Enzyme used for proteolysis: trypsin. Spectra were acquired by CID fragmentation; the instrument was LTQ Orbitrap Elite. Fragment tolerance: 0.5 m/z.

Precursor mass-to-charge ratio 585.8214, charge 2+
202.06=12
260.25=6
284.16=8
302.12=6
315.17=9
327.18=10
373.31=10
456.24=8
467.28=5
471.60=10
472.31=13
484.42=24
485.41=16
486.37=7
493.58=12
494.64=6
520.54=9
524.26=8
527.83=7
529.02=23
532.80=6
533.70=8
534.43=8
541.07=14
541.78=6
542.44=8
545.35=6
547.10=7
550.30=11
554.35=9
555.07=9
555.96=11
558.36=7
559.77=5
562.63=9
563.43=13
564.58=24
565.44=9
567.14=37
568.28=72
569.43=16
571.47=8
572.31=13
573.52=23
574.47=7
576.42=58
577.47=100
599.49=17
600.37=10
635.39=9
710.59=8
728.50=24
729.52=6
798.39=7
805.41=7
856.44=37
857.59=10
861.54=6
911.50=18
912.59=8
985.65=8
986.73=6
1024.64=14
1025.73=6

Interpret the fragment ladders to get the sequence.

The precursor m/z of 585.8214 at charge 2+ translates to a neutral mass of 1169.628 Da.

y series, reading in from the C-terminus, initial value water plus a proton (19.018):
y2 260.25: +241.23 = a gap, perhaps K/Q + L/I
y3 373.31: +113.06 = L/I
y5 599.49: +226.18 = a gap, perhaps E + P, or L/I + L/I
y6 728.50: +129.01 = E
y7 856.44: +127.94 = K/Q
y8 985.65: +129.21 = E
Whole peptide (MH+) minus the last y ion: 184.99 = a gap, perhaps A + N, or G + K/Q

b series, read from the N-terminus, beginning at a proton (1.007):
b 315.17: +314.16 = a gap, perhaps K/Q + W
b 572.31: +257.14 = a gap, perhaps A + W, or E + K/Q, or R + T
b 798.39: +226.08 = a gap, perhaps E + P, or L/I + L/I
b 911.50: +113.11 = L/I
b 1024.64: +113.14 = L/I
The whole peptide (MH+ - H2O) lies 127.98 above the last b ion, matching K/Q

Sequence with mass gaps: {184.99}E(K/Q)E{226.08}LL(K/Q). Any L could be I.

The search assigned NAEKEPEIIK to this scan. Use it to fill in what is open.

NA accounts for the 184.99 gap (calc. 185.080).
PE accounts for the 226.08 gap (calc. 226.095).
The peptide's calculated mass is 1169.629 Da.

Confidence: 99%
Assignments:
260.25  y2
315.17  b3
373.31  y3
484.42  y4-18 or y8-18^2+
493.58  y8^2+
529.02  y9^2+
554.35  b5-18
572.31  b5
576.42  precursor-18^2+
599.49  y5
710.59  y6-18
728.50  y6
729.52  y6 M+1
798.39  b7
856.44  y7
857.59  y7 M+1
911.50  b8
912.59  b8 M+1
985.65  y8
986.73  y8 M+1
1024.64  b9
1025.73  b9 M+1